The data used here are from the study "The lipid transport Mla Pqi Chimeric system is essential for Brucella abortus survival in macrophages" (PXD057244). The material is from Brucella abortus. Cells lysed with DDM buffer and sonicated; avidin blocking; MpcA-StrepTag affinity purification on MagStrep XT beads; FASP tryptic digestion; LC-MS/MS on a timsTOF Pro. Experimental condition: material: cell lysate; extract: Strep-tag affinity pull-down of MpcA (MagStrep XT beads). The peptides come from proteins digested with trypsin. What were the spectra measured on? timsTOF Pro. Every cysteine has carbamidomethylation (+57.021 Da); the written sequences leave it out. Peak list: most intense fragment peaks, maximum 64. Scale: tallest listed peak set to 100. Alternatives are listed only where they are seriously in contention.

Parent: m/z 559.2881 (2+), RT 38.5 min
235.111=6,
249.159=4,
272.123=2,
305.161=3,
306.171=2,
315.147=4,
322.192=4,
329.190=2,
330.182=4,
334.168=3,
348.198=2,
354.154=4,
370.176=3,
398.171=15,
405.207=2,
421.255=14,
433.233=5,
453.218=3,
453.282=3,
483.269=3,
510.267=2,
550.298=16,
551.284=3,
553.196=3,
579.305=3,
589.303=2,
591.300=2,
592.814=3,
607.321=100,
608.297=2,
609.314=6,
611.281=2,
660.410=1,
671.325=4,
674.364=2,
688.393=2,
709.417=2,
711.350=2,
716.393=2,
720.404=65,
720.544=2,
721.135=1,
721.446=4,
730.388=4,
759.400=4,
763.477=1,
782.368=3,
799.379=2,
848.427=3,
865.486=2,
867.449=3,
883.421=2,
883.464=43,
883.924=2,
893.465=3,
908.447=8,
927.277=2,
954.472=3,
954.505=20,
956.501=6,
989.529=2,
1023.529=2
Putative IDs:
#1 YAYLGEVFR	0.99
Elemental formula: C54H76N12O14
Theoretical neutral mass: 1116.5604 Da
Explained intensity: 68%
Bond coverage: 7 of 8
Peak labels: 235.111 -> b2, 305.161 -> y2-17, 322.192 -> y2, 370.176 -> a3, 398.171 -> b3, 421.255 -> y3, 433.233 -> y7-18^2, 550.298 -> y4, 589.303 -> y5-18, 607.321 -> y5, 720.404 -> y6, 883.464 -> y7, 954.505 -> y8